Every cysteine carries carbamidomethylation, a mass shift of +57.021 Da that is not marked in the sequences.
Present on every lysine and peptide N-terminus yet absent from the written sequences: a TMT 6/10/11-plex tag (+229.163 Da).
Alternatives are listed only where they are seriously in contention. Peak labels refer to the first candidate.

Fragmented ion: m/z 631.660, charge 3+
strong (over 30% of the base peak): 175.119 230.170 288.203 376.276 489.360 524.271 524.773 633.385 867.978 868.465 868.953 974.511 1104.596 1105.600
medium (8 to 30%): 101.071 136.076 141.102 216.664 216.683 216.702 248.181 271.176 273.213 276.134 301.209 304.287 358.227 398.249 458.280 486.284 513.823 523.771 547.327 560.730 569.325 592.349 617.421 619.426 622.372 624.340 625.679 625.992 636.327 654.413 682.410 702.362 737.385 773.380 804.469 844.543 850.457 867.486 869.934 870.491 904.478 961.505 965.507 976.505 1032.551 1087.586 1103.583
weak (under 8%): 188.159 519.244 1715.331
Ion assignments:
tag ion: 230.17
y1: 175.12
b4-CH4SO: 682.41
imm. Q: 101.07
y8: 904.48
b1: 358.23
b3-CH4SO: 569.33
y9: 1032.55
b2: 486.28
y5: 547.33
precursor-NH3 3+: 625.99
Candidate: QQM[Oxidation]LDQDELLASTR [90%]
Chemical formula: C75[13C]4H134N21[15N]O29S
Calculated mass: 1891.9512 Da
Explained intensity: 19%
Protein match: Kinesin heavy chain isoform 5C (Kif5c, P56536)
Taxon: Rattus norvegicus
Observed mass: 1891.958 Da

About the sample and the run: Sample organism: Rattus norvegicus. Conditions of this sample: material: adenohypophysis; multiplexed conditions: negative control and GnRH (gonadorelin) treated. The proteins had been digested by trypsin. Fragment spectra were generated by HCD and measured on Q Exactive HF.